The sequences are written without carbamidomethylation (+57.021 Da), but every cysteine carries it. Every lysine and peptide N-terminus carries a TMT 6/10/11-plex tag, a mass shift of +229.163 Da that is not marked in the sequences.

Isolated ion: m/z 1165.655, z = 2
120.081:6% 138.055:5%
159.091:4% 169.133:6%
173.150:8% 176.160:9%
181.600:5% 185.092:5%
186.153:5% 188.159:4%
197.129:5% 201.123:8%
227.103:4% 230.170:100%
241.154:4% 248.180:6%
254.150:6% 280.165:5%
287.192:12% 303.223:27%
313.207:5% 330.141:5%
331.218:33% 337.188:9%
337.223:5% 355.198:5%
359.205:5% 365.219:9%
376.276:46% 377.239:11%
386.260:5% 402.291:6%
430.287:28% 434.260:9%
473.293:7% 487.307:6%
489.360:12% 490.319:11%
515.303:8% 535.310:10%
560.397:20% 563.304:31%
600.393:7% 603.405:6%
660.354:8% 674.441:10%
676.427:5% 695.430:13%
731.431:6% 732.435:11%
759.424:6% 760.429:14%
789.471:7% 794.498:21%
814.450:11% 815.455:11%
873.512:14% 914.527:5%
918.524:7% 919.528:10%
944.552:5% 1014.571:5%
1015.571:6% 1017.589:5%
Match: TPSLGEVTVAEVGWDALK
Conf.: near certain
Modified residues: only the fixed ones
Molecular formula: C100[13C]8H174N22[15N]2O32
Matched intensity: 40%
Backbone bonds with an ion: 9 of 17
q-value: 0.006
Precursor neutral mass: 2329.295 Da
Order not fixed by the main ion series: P2-S3, L4-E6, V7-T8, V9-E11, G13-D15
Assigned peaks:
120.081:6% [unassigned] 138.055:5% [unassigned]
159.091:4% [immonium W] 169.133:6% [unassigned]
173.150:8% [unassigned] 176.160:9% [unassigned]
181.600:5% [unassigned] 185.092:5% [unassigned]
186.153:5% [unassigned] 188.159:4% [unassigned]
197.129:5% [unassigned] 201.123:8% [unassigned]
227.103:4% [unassigned] 230.170:100% [intact tag]
241.154:4% [unassigned] 248.180:6% [unassigned]
254.150:6% [unassigned] 280.165:5% [unassigned]
287.192:12% [unassigned] 303.223:27% [a1]
313.207:5% [unassigned] 330.141:5% [unassigned]
331.218:33% [b1] 337.188:9% [unassigned]
337.223:5% [unassigned] 355.198:5% [internal-PSLG]
359.205:5% [unassigned] 365.219:9% [unassigned]
376.276:46% [y1] 377.239:11% [unassigned]
386.260:5% [unassigned] 402.291:6% [unassigned]
430.287:28% [unassigned] 434.260:9% [unassigned]
473.293:7% [unassigned] 487.307:6% [a3]
489.360:12% [y2] 490.319:11% [unassigned]
515.303:8% [b3] 535.310:10% [unassigned]
560.397:20% [y3] 563.304:31% [unassigned]
600.393:7% [unassigned] 603.405:6% [unassigned]
660.354:8% [unassigned] 674.441:10% [unassigned]
676.427:5% [unassigned] 695.430:13% [unassigned]
731.431:6% [unassigned] 732.435:11% [unassigned]
759.424:6% [unassigned] 760.429:14% [unassigned]
789.471:7% [unassigned] 794.498:21% [unassigned]
814.450:11% [b6] 815.455:11% [unassigned]
873.512:14% [unassigned] 914.527:5% [unassigned]
918.524:7% [y6] 919.528:10% [unassigned]
944.552:5% [unassigned] 1014.571:5% [b8]
1015.571:6% [unassigned] 1017.589:5% [y7]

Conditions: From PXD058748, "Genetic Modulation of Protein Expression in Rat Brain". Source species: Rattus norvegicus. Sample conditions: material: whole brain. Protease for the digest: trypsin. The measurements used Orbitrap Fusion as the mass spectrometer and HCD for fragmentation.